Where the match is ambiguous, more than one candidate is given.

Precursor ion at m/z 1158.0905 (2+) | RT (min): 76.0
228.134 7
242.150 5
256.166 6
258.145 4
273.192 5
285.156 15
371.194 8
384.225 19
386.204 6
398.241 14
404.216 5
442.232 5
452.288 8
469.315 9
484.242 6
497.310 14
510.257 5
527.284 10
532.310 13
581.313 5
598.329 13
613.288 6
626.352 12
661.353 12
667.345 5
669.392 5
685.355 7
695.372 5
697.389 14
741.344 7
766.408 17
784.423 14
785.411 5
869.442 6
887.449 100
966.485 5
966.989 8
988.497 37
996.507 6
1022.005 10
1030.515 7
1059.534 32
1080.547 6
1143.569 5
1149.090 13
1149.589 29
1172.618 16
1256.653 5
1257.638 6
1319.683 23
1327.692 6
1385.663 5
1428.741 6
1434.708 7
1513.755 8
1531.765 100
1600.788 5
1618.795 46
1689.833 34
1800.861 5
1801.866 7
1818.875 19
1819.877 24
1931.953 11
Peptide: VGVQLEASPDFLATPEEKEQK - confident
Molecular formula: C102H163N25O36; Precursor mass error: -1.2 ppm; Share of listed intensity explained: 89%; Bonds covered: 15 of 20; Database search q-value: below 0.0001; Source protein: Alpha-2-macroglobulin-P (A2m, Q6GQT1); Precursor neutral mass: 2314.166 Da; Residues whose order the peaks leave open: V1-V3, P15-E16, E19-K21
Matched peaks: [(404.216, "y3"), (532.310, "y4"), (661.353, "y5"), (887.449, "y7"), (988.497, "y8"), (1059.534, "y9"), (1172.618, "y10"), (1319.683, "y11"), (1434.708, "y12"), (1531.765, "y13"), (1618.795, "y14"), (1689.833, "y15"), (1818.875, "y16"), (1931.953, "y17"), (966.485, "y17^2"), (1030.515, "y18^2"), (256.166, "b3"), (384.225, "b4"), (497.310, "b5"), (626.352, "b6"), (697.389, "b7"), (784.423, "b8"), (996.507, "b10"), (1143.569, "b11"), (1256.653, "b12"), (1327.692, "b13"), (1428.741, "b14"), (258.145, "y2-17"), (386.204, "y3-18"), (869.442, "y7-18"), (1513.755, "y13-18"), (1600.788, "y14-18"), (1800.861, "y16-18"), (1801.866, "y16-17"), (1022.005, "y18-17^2"), (469.315, "a5"), (669.392, "a7"), (1149.090, "precursor-18^2"), (1149.589, "precursor-17^2"), (228.134, "internal VQ"), (242.150, "internal QL"), (285.156, "internal GVQ"), (371.194, "internal QLE"), (398.241, "internal GVQL"), (442.232, "internal QLEA"), (484.242, "internal PEEK"), (613.288, "internal PEEKE"), (741.344, "internal PEEKEQ"), (966.989, "y17^2 isotope"), (1257.638, "b12 isotope"), (1819.877, "y16 isotope")]

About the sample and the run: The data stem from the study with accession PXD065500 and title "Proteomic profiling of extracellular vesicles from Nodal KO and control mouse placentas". The specimen is from Mus musculus. The sample: material: placental extracellular vesicles; time: embryonic day 10.5; extract: size exclusion chromatography EVs, gel band. Protease used: trypsin. The data come from Orbitrap Fusion.